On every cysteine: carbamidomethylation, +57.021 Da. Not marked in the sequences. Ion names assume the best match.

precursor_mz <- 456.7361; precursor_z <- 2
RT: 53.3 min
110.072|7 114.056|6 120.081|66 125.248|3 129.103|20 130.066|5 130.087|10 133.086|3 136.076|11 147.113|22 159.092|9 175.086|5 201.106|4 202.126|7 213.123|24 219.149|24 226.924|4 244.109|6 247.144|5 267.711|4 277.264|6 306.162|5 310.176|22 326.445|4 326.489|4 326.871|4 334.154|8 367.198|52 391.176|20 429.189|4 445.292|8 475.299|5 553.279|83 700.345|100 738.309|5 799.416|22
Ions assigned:
| m/z | ion |
|---|---|
| 700.345 | y5 |
| 553.279 | y4 |
| 120.081 | imm. F |
| 367.198 | y3 |
| 219.149 | internal VF-CO |
| 213.123 | b2 |
| 147.113 | y1 |
| 310.176 | y2 |
| 799.416 | y6 |
| 391.176 | internal FWG |
| 129.103 | y1-H2O |
| 136.076 | imm. Y |
| 130.087 | y1-NH3 |
| 159.092 | imm. W |
| 334.154 | internal FW |
| 244.109 | internal WG |
| 114.056 | b1 |
| 247.144 | internal VF |
| 306.162 | internal FW-CO |
Potential peptides:
* (ac)-AVFWGYK | very strong, 99%
Elemental formula: C47H61N9O10
Calculated mass: 911.4541 Da
Bond coverage: 6 of 6
Taxon: Homo sapiens
Residues whose order the peaks leave open: none

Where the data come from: The biological source of the sample is Homo sapiens. Fragmentation | HCD.